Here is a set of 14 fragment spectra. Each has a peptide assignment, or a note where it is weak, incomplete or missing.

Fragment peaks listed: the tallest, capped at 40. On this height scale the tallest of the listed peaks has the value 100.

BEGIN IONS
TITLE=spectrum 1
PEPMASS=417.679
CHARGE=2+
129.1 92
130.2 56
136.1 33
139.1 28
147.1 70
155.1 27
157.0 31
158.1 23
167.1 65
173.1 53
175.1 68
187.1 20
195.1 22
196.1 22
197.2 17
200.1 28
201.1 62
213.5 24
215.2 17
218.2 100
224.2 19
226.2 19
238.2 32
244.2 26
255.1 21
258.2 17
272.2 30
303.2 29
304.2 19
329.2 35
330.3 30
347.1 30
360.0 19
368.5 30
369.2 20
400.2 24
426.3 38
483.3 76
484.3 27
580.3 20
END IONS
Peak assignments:
157.0 b2-H3PO4
175.1 y1
255.1 b2 or y2-NH3
272.2 y2
329.2 y3
368.5 precursor-H3PO4 2+
426.3 y4
483.3 y5
484.3 y5 M+1
580.3 y6
Suggested sequence: SS(ph)PGPGPR, fair, 75% / S(ph)SPGPGPR, speculative, 20%
Protein match: Zinc finger protein ZFPM1 (Zfpm1, O35615)

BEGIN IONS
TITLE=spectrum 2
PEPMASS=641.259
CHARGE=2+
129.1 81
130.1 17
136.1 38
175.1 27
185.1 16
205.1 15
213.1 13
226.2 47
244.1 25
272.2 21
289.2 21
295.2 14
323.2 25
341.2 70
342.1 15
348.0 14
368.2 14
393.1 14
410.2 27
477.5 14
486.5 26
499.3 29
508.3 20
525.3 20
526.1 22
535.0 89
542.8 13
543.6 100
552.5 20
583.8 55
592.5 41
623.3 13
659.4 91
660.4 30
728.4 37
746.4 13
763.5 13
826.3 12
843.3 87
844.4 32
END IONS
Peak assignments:
175.1 y1
185.1 a2
213.1 b2
272.2 y2-NH3
289.2 y2
323.2 b3-H2O
341.2 b3
486.5 y9-H3PO4 2+
525.3 b5-H3PO4
535.0 y10-H3PO4 2+ or y9 2+
583.8 y10 2+
592.5 precursor-H3PO4 2+
623.3 b5
659.4 y6
660.4 y6 M+1
728.4 y7-H3PO4
826.3 y7
843.3 y8-H3PO4
844.4 y8-H3PO4 M+1
Suggested sequence: DPKDS(ph)PGSENR, good, 95%
Protein match: E3 ubiquitin-protein ligase MYCBP2 (Mycbp2, Q7TPH6)

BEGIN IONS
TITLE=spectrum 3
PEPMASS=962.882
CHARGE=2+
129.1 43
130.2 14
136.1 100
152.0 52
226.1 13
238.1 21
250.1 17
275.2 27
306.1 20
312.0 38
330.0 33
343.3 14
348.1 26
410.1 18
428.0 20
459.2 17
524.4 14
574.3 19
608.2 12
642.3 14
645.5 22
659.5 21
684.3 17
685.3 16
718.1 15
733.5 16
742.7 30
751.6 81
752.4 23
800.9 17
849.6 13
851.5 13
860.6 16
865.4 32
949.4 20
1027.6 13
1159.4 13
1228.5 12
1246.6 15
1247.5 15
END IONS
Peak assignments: no assignments
Suggested sequence: unidentified

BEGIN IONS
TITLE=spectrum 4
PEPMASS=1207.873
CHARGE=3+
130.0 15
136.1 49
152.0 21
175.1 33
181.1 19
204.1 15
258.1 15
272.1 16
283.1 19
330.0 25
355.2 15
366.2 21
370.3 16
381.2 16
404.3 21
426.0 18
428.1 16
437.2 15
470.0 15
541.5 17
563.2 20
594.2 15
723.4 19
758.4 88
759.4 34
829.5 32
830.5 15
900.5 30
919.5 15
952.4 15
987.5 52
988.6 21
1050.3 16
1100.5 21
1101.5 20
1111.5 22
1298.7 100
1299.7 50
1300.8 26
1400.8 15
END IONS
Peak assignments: no assignments
Suggested sequence: unidentified

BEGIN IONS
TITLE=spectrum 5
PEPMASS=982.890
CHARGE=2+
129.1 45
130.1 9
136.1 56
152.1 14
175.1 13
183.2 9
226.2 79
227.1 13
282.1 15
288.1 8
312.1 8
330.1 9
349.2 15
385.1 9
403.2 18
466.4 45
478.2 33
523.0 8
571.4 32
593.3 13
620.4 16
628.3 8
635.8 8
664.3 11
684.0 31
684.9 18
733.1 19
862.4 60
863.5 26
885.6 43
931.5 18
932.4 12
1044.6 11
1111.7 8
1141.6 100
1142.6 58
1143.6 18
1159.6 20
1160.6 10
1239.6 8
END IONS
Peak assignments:
175.1 y1
288.1 b3-H3PO4
349.2 y3
403.2 b4-H3PO4
466.4 y9-H3PO4 2+
478.2 y4
523.0 y10-H3PO4 2+
571.4 y11-H3PO4 2+
593.3 y5
620.4 y11 2+
628.3 b6-H3PO4
664.3 y6
684.0 y13-H3PO4 2+
733.1 y13 2+
862.4 y8
863.5 y8 M+1
931.5 y9-H3PO4
932.4 y9-H3PO4 M+1
1044.6 y10-H3PO4
1141.6 y11-H3PO4
1239.6 y11
Suggested sequence: S(ph)MSDPKPLS(ph)PTADESSR, tentative, 50% / SMS(ph)DPKPLS(ph)PTADESSR, tentative, 45%
Protein match: Protein piccolo (Pclo, Q9QYX7)

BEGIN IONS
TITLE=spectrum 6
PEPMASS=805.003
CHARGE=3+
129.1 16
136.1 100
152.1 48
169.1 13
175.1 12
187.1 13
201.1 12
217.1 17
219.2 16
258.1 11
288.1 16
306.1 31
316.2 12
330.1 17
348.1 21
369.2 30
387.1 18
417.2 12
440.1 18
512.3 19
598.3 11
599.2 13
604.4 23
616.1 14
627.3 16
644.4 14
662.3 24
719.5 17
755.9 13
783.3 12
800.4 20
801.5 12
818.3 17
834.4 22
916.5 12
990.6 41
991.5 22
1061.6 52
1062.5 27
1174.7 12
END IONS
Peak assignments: no assignments
Suggested sequence: no peptide assigned

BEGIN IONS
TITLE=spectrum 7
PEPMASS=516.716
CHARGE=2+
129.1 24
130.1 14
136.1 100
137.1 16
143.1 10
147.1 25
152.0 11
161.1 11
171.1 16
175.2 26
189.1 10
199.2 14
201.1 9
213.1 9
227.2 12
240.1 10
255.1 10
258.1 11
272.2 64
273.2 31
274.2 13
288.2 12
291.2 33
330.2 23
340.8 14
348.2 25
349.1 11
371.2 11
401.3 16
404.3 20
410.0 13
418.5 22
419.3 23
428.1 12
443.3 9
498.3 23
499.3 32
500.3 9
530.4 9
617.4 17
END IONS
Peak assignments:
129.1 y1-H2O
147.1 y1
161.1 a2
171.1 b2-H2O
189.1 b2
330.2 y4-H3PO4
371.2 y3
428.1 y4
443.3 y5-H3PO4
530.4 y6-H3PO4
617.4 y7-H3PO4
Suggested sequence: STESSIGS(ph)GK, tentative, 50% / STESS(ph)IGSGK, speculative, 35% / STES(ph)SIGSGK, speculative, 15%
Protein match: Adhesion G protein-coupled receptor L3 (Adgrl3, Q80TS3)

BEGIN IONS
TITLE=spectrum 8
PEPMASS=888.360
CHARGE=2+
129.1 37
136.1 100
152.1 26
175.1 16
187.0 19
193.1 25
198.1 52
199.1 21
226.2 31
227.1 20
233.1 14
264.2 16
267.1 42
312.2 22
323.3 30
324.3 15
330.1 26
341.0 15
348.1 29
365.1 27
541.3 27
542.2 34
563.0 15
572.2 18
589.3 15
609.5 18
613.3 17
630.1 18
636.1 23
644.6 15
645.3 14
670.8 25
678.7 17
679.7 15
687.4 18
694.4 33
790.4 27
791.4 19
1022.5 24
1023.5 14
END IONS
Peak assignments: no assignments
Suggested sequence: no peptide assigned

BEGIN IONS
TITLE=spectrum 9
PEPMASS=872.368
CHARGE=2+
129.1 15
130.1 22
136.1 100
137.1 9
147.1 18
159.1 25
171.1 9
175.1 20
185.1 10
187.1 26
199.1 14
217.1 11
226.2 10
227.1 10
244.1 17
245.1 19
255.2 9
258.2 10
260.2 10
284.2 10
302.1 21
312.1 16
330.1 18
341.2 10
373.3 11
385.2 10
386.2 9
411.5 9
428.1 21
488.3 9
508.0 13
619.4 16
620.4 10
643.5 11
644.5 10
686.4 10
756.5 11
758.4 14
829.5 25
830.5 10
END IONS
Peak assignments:
129.1 y1-H2O
147.1 y1
159.1 a2
187.1 b2
260.2 y2
302.1 b3
373.3 y3
488.3 y4
758.4 y7-H3PO4
829.5 y8-H3PO4
830.5 y8-H3PO4 M+1
Suggested sequence: DADEGDTLANS(ph)SDLLK, tentative, 50% / DADEGDTLANSS(ph)DLLK, tentative, 45%
Protein match: Proenkephalin-A (Penk, P22005)

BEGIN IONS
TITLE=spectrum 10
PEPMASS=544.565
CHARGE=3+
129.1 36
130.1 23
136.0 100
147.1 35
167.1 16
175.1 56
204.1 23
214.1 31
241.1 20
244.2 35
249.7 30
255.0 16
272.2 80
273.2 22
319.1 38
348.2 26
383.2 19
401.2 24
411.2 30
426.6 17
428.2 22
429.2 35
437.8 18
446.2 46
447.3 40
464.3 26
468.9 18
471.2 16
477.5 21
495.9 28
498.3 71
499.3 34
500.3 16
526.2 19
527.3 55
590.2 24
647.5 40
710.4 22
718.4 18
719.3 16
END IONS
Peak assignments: no assignments
Suggested sequence: no confident match

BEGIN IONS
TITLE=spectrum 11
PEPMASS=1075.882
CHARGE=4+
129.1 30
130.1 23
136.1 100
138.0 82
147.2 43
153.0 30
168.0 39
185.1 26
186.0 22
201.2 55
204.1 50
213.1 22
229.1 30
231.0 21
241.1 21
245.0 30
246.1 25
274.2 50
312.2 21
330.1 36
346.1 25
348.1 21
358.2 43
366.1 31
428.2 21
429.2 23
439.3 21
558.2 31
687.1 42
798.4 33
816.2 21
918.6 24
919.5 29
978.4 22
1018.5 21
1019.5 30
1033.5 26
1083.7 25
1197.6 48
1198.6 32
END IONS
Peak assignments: no assignments
Suggested sequence: no reliable match

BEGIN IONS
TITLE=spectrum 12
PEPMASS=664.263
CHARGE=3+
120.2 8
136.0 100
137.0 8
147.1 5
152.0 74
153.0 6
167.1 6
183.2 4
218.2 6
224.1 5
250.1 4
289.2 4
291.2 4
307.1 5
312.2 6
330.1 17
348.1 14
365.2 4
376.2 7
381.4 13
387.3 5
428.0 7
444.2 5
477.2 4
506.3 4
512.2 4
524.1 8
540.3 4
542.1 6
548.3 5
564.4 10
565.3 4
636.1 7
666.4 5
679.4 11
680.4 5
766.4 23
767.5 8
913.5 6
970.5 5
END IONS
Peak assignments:
120.2 immonium F
136.0 immonium Y
147.1 y1
218.2 y2
289.2 y3
330.1 b6-H3PO4 2+
376.2 y4
564.4 y6
565.3 y6 M+1
679.4 y7
680.4 y7 M+1
766.4 y8
767.5 y8 M+1
913.5 y9
970.5 y10
Suggested sequence: ESS(ph)PLYS(ph)PGFSDSTSAAK, fair, 75% / ES(ph)SPLYS(ph)PGFSDSTSAAK, speculative, 20%
Protein match: Microtubule-associated protein 1B (Map1b, P14873)

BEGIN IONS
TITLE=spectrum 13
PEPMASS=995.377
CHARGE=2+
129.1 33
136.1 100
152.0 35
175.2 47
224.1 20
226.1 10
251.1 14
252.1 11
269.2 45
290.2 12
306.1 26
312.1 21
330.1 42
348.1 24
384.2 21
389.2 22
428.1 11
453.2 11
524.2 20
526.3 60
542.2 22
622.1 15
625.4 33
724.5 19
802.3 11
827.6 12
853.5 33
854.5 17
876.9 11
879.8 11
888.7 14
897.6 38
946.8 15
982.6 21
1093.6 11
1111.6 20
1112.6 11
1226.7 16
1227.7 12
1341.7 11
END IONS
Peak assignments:
175.2 y1
269.2 b3-H3PO4
290.2 y2
384.2 b4-H3PO4
389.2 y3
526.3 y4
625.4 y5
724.5 y6
827.6 y14-H3PO4 2+
853.5 y7
854.5 y7 M+1
982.6 y8
1093.6 y9-H2O
1111.6 y9
1112.6 y9 M+1
1226.7 y10
1227.7 y10 M+1
1341.7 y11
Suggested sequence: S(ph)AKDS(ph)DDEEEVVHVDR, firm, 99%
Protein match: Syntaxin-1B (Stx1b, P61264)

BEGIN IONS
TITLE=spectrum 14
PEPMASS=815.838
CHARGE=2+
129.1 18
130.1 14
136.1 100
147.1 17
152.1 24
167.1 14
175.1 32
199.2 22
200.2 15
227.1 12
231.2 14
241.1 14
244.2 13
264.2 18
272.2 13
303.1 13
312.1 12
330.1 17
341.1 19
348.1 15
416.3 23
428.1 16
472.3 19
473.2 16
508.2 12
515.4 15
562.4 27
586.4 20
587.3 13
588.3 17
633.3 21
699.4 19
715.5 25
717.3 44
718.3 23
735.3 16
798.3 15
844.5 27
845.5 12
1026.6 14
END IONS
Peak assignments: no assignments
Suggested sequence: unknown

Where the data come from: This sample is of Mus musculus origin. Instrument: Orbitrap Fusion Lumos. Fragments were measured at unit resolution, so match them within 0.5 m/z.